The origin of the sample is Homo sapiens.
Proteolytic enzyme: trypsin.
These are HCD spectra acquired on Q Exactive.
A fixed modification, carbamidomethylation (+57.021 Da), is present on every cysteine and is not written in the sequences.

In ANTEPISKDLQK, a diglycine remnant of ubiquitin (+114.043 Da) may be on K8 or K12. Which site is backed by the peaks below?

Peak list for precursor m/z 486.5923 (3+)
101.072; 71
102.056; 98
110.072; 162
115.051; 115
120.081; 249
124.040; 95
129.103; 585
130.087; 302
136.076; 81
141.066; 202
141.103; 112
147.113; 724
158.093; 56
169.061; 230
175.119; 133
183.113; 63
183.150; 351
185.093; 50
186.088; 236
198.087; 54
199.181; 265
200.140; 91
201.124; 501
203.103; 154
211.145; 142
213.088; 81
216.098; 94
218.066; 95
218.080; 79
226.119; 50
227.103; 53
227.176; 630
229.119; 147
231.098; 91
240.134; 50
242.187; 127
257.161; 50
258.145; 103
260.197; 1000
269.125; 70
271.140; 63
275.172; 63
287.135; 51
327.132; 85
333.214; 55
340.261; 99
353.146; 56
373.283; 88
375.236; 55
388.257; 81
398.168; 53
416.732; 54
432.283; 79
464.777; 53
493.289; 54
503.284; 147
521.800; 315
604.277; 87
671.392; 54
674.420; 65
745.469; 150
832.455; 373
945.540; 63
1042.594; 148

The answer is K8, corresponding to ANTEPISK[+114.0429]DLQK. Compatible with y1 at 147.113, y3 at 388.257 and y4 at 503.284: K8. Not compatible: K12.

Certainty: very strong, 99%
Ions assigned: y1 = 147.113; y2 = 275.172; y3 = 388.257; y4 = 503.284; y6 = 832.455; y6++ = 416.732; y7 = 945.540; y8 = 1042.594; y8++ = 521.800; b2 = 186.088; b3 = 287.135; y1-H2O = 129.103; y1-NH3 = 130.087; y2-H2O = 257.161; y2-NH3 = 258.145; b2-NH3 = 169.061; b3-H2O = 269.125; b4-H2O = 398.168; a2 = 158.093; Q immonium = 101.072; E immonium = 102.056